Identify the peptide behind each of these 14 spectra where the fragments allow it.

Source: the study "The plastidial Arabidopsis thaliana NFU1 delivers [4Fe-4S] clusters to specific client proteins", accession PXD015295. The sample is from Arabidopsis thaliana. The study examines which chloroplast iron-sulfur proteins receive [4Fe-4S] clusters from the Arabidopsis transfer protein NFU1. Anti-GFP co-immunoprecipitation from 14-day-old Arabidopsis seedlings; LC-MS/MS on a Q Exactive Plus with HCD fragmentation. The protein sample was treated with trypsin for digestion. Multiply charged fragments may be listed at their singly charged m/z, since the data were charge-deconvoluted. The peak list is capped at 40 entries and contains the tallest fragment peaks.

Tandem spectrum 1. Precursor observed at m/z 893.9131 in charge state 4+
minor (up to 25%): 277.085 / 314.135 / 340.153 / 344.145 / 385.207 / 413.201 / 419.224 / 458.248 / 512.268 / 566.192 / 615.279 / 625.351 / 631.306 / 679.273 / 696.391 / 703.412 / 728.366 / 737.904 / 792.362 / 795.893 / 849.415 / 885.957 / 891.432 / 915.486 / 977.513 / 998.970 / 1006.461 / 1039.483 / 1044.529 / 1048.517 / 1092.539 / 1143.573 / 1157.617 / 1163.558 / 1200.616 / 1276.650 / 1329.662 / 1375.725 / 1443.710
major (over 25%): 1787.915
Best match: AAMM(diox)ELIVDLDDEVM(ox)ENYLEGVEPDEATVKR, probability 0.20; else AAM(diox)MELIVDLDDEVM(ox)ENYLEGVEPDEATVKR, probability 0.20; else none of these, probability 0.60
Ion assignments (top candidate): 344.15 int DLD | 458.25 y8 2+ | 566.19 b5 | 679.27 b6 | 703.41 y6 | 792.36 b7 | 891.43 b8 | 915.49 y8 | 1006.46 b9 | 1039.48 y18-NH3 2+ | 1044.53 y9 | 1200.62 y11 | 1329.66 y12

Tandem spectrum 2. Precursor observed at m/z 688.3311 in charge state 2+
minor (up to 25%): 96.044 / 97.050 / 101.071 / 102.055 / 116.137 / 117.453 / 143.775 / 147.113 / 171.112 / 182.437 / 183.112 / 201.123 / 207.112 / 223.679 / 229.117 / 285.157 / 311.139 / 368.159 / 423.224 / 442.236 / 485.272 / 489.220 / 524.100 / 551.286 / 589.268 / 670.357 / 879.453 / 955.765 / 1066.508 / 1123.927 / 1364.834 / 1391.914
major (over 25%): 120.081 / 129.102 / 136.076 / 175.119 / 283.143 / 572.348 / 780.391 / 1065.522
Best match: FYGEVTQQM(diox)LK, probability 0.90
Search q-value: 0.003 | Residues whose order the peaks leave open: F1-Y2, T6-Q7, M9-L10
Ion assignments: 101.07 Q immonium | 102.06 E immonium | 120.08 F immonium | 129.10 y1-H2O | 136.08 Y immonium | 147.11 y1 | 183.11 int VT-H2O | 201.12 int VT | 229.12 int EV | 283.14 a2 | 311.14 b2 | 368.16 b3 | 423.22 y3 | 551.29 y4 | 780.39 y6 | 879.45 y7 | 1065.52 y9

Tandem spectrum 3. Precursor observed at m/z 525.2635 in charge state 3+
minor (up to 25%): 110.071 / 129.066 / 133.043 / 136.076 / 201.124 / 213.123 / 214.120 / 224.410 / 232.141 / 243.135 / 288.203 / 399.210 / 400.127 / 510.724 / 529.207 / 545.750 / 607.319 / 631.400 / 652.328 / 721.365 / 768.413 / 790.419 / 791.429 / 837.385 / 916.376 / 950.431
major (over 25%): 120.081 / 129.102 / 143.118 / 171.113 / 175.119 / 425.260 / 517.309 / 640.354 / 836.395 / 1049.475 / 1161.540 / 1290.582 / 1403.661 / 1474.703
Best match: VALEAC(cam)VQARN(deam)EGR, probability 0.50; else VALEAC(cam)VQ(deam)ARNEGR, probability 0.45
Ion assignments (top candidate): 133.04 C(cam) immonium | 143.12 a2 | 171.11 b2 | 175.12 y1 | 232.14 y2 | 243.14 int LE | 545.75 y9 2+ | 1161.54 y10 | 1290.58 y11 | 1403.66 y12 | 1474.70 y13

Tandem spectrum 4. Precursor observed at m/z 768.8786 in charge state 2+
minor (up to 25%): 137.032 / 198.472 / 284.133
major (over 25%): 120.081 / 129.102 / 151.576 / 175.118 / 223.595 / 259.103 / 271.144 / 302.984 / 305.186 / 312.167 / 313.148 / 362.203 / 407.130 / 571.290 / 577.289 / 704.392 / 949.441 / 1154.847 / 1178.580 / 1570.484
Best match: SNGVNVQM(ox)ISQGASK via the M+1 peak, probability 0.90
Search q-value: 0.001 | Residues whose order the peaks leave open: S1-G3, N5-V6, Q7-I9, S10-Q11, A13-K15
Ion assignments: 129.10 y1-H2O | 259.10 b3 | 305.19 y3 | 362.20 y4 | 571.29 b6 | 577.29 y6 | 1178.58 y11

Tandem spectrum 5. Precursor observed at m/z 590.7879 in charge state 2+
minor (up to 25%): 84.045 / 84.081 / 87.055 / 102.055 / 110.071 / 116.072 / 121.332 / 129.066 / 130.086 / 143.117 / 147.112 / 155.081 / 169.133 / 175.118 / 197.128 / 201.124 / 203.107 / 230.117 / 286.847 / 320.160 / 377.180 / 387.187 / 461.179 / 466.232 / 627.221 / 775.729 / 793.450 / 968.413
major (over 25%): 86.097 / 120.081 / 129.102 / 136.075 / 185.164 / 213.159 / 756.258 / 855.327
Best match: VLIVEEC(cam)M(diox)R, probability 0.90
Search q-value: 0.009 | Residues whose order the peaks leave open: V1-L2, E6-M8
Ion assignments: 84.05 E-H2O immonium | 86.10 L/I immonium | 102.06 E immonium | 175.12 y1 | 185.16 a2 | 213.16 b2 | 627.22 y4 | 756.26 y5 | 855.33 y6 | 968.41 y7

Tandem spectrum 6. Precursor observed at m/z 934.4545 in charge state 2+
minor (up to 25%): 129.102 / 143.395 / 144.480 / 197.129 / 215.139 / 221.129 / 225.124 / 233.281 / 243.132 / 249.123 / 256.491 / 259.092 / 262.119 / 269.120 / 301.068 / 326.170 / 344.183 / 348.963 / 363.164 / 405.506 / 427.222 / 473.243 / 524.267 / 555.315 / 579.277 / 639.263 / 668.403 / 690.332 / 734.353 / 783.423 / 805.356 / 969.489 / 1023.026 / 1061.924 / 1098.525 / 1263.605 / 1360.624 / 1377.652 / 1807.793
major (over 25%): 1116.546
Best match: EITFNFPTIDKLDGQ(deam)E, probability 0.85; else none of these, probability 0.15
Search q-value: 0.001 | Residues whose order the peaks leave open: E1-I2, P7-I9, K11-E16
Ion assignments: 215.14 a2 | 221.13 int TF-CO | 225.12 b2-H2O | 243.13 b2 | 249.12 int TF | 259.09 y2-H2O | 262.12 int FN | 326.17 b3-H2O | 344.18 b3 | 363.16 int TFN | 473.24 b4-H2O | 555.32 int PTIDK | 690.33 y6 | 734.35 b6-H2O | 805.36 y7 | 1098.53 y10-H2O | 1116.55 y10 | 1263.61 y11 | 1360.62 y12-NH3 | 1377.65 y12

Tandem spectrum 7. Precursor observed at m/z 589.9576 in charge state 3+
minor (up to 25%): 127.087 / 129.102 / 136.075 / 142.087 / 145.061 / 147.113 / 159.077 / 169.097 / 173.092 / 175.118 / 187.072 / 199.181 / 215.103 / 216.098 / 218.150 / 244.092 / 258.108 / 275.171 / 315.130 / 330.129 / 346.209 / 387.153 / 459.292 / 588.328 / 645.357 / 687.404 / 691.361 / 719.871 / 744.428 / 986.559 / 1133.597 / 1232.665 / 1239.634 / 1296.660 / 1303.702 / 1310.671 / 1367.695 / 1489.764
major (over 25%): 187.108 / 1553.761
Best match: DVDAAYM(ox)NKVE(cam)LQAK, probability 0.65; else DVDAAYM(ox)NK(cam)VELQAK, probability 0.10; else none of these, probability 0.25
Ion assignments (top candidate): 129.10 y1-H2O | 136.08 Y immonium | 147.11 y1 | 159.08 int DA-CO | 187.07 int DA | 187.11 a2 | 215.10 b2 | 218.15 y2 | 258.11 int DAA | 330.13 b3 | 346.21 y3 | 459.29 y4 | 645.36 y5 | 719.87 y12 2+ | 744.43 y6 | 986.56 y8 | 1133.60 y9 | 1232.67 y10-CH4SO | 1296.66 y10 | 1303.70 y11-CH4SO | 1367.70 y11 | 1489.76 y13-CH4SO | 1553.76 y13

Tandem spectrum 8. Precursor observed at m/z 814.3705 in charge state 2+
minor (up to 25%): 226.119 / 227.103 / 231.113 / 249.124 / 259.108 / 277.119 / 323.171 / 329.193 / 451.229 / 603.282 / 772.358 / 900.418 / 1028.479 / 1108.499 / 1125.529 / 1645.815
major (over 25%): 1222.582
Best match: EFEPPQQGEQEGPR, probability 0.99
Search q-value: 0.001 | Residues whose order the peaks leave open: E1-F2, G8-E11, G12-R14
Ion assignments: 226.12 int PQ | 227.10 int EP | 249.12 a2 | 259.11 b2-H2O | 277.12 b2 | 323.17 int PPQ | 329.19 y3 | 451.23 int PPQQ | 603.28 y11-NH3 2+ | 772.36 y7 | 900.42 y8 | 1028.48 y9 | 1108.50 y10-NH3 | 1125.53 y10 | 1222.58 y11

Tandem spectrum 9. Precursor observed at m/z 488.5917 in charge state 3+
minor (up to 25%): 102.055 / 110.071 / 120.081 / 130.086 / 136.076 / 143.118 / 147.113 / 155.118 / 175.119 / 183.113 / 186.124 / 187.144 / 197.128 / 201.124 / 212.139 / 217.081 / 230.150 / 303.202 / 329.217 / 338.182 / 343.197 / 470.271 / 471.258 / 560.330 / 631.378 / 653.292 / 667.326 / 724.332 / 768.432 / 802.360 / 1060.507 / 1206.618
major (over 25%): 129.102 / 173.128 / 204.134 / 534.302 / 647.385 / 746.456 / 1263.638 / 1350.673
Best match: LSGGDH(ox)IHAGTVVGK, probability 0.65; else none of these, probability 0.35
Ion assignments: 110.07 H immonium | 129.10 y1-H2O | 130.09 y1-NH3 | 147.11 y1 | 173.13 a2 | 183.11 b2-H2O | 186.12 y2-H2O | 201.12 b2 | 204.13 y2 | 230.15 a3 | 303.20 y3 | 560.33 y6 | 631.38 y7 | 667.33 y14-NH3 2+ | 768.43 y8 | 1206.62 y12 | 1263.64 y13 | 1350.67 y14

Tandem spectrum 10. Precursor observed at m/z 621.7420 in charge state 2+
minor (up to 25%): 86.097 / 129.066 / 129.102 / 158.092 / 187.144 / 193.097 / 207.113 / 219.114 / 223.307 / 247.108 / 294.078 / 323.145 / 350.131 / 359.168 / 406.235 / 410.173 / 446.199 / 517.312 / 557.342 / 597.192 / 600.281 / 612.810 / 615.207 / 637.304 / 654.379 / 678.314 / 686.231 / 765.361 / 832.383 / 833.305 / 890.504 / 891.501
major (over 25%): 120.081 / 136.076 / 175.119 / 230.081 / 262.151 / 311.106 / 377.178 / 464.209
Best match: YM(ox)VFAC(triox)SDSR, probability 0.90
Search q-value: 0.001 | Residues whose order the peaks leave open: Y1-M2, F4-A5
Ion assignments: 120.08 F immonium | 136.08 Y immonium | 158.09 y1-NH3 | 175.12 y1 | 219.11 int FA | 247.11 b2-CH4SO | 262.15 y2 | 311.11 b2 | 359.17 y3-H2O | 377.18 y3 | 410.17 b3 | 446.20 y4-H2O | 464.21 y4 | 597.19 y5-H2O | 615.21 y5 | 833.31 y7

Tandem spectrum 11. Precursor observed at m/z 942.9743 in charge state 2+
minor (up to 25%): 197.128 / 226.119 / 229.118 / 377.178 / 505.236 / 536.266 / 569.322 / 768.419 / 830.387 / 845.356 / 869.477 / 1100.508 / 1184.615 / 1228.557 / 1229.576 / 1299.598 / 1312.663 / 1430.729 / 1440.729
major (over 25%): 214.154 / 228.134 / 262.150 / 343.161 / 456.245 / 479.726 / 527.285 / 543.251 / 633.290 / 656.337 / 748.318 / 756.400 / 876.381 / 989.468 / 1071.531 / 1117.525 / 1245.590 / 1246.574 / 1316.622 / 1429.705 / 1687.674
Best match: IDVQLAQQLQN(deam)QQDSR, probability 0.95; else IDVQLAQQLQNQ(deam)QDSR, probability 0.05
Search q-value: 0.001 | Residues whose order the peaks leave open: I1-D2, V3-Q4, S15-R16
Ion assignments (top candidate): 228.13 int VQ | 229.12 b2 | 262.15 y2 | 343.16 int DVQ | 377.18 y3 | 456.25 b4 | 505.24 y4 | 569.32 b5 | 633.29 y5 | 748.32 y6 | 768.42 b7 | 876.38 y7 | 989.47 y8 | 1100.51 y9-NH3 | 1117.53 y9 | 1228.56 y10-NH3 | 1245.59 y10 | 1299.60 y11-NH3 | 1316.62 y11 | 1429.71 y12

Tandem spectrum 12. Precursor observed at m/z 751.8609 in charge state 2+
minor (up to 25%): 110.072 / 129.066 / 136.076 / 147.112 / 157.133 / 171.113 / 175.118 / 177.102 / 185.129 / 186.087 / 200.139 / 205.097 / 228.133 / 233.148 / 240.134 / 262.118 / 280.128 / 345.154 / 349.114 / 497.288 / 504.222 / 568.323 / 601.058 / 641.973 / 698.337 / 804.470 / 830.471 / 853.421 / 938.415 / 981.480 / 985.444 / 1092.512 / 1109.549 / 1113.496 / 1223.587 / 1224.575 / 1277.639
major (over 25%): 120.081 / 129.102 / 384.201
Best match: VFHLAGNNQQGGFGG, probability 0.99
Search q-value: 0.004 | Residues whose order the peaks leave open: V1-H3, G6-N8, F13-G15
Ion assignments: 110.07 H immonium | 120.08 F immonium | 129.07 int AG | 157.13 int LA-CO | 177.10 int GF-CO | 185.13 int LA | 186.09 int QG | 205.10 int GF | 262.12 y3-H2O | 280.13 y3 | 384.20 b3 | 497.29 b4 | 568.32 b5 | 853.42 b8 | 981.48 b9 | 1092.51 b10-NH3 | 1109.55 b10 | 1223.59 b12

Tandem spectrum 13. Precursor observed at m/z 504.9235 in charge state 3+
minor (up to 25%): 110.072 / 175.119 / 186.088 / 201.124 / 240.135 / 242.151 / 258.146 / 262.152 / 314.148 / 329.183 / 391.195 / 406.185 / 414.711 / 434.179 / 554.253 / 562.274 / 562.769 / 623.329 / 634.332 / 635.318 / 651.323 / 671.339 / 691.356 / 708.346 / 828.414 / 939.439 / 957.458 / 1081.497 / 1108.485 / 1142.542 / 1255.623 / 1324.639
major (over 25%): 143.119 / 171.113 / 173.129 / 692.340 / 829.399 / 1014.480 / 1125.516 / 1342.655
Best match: AVSLQGQHGPFQ(deam)SR, probability 0.90; else AVSLQGQ(deam)HGPFQSR, probability 0.10
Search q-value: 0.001 | Residues whose order the peaks leave open: A1-V2, P10-F11
Ion assignments (top candidate): 110.07 H immonium | 143.12 a2 | 171.11 b2 | 173.13 int SL-CO | 175.12 y1 | 186.09 int QG | 201.12 int SL | 240.14 b3-H2O | 242.15 int LQ | 258.15 b3 | 262.15 y2 | 314.15 int QGQ | 329.18 int SLQ | 391.20 y3 | 562.77 y10-H2O 2+ | 635.32 y5 | 692.34 y6 | 829.40 y7 | 939.44 y8-H2O | 957.46 y8 | 1014.48 y9 | 1125.52 y10-NH3 | 1142.54 y10 | 1255.62 y11 | 1324.64 y12-H2O | 1342.66 y12

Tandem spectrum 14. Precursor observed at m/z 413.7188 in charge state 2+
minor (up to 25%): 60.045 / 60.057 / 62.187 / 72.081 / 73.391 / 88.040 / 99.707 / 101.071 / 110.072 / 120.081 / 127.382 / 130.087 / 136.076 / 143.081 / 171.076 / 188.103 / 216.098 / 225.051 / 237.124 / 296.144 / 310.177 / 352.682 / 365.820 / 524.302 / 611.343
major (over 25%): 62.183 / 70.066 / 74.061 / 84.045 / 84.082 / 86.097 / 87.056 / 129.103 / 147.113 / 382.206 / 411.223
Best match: NTSITYK, probability 0.99
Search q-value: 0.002 | Residues whose order the peaks leave open: N1-T2
Ion assignments: 60.05 S immonium | 74.06 T immonium | 84.08 K-NH3 immonium | 86.10 L/I immonium | 87.06 a1 | 129.10 y1-H2O | 130.09 y1-NH3 | 136.08 Y immonium | 147.11 y1 | 188.10 a2 | 216.10 b2 | 310.18 y2 | 411.22 y3 | 524.30 y4 | 611.34 y5